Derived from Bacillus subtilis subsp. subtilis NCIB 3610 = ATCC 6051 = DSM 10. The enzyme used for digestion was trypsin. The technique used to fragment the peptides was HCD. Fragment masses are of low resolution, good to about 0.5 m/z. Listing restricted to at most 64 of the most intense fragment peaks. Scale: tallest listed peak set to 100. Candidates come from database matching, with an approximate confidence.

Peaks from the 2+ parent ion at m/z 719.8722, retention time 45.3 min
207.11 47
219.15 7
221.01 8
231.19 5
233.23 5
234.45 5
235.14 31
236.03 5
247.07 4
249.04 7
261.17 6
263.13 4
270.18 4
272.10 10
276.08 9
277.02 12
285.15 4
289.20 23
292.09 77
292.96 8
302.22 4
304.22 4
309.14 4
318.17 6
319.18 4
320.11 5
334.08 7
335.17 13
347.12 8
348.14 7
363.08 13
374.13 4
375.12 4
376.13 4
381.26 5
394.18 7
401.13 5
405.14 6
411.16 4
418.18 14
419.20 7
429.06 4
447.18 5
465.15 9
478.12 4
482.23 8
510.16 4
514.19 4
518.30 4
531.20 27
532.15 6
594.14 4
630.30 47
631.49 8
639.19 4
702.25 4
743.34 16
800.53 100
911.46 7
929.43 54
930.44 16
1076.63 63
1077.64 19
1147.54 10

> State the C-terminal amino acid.
That is arginine (R).

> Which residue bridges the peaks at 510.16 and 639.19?
A difference of 129.03 is observed; it matches glutamate (E), residue mass 129.04.

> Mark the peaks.
m/z 207.11: a2
m/z 235.14: b2
m/z 272.10: y2-NH3
m/z 289.20: y2
m/z 292.09: b3
m/z 335.17: a4
m/z 363.08: b4
m/z 401.13: y3-NH3
m/z 418.18: y3
m/z 465.15: y8++
m/z 482.23: a5
m/z 510.16: b5
m/z 514.19: y4-NH3
m/z 531.20: y4
m/z 532.15: y4 isotope
m/z 630.30: y5
m/z 631.49: y5 isotope
m/z 639.19: b6
m/z 743.34: y6
m/z 800.53: y7
m/z 911.46: y8-H2O
m/z 929.43: y8
m/z 930.44: y8 isotope
m/z 1076.63: y9
m/z 1077.64: y9 isotope
m/z 1147.54: y10

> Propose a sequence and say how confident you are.
AYGAFEGIVLENR (99%)

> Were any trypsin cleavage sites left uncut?
No missed sites.

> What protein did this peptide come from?
Bifunctional cytochrome P450/NADPH--P450 reductase 2 (cypB, O08336), residues 662 to 674.

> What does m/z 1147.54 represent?
m/z 1147.54 is y10: the last 10 residues (AFEGIVLENR), charge 1+.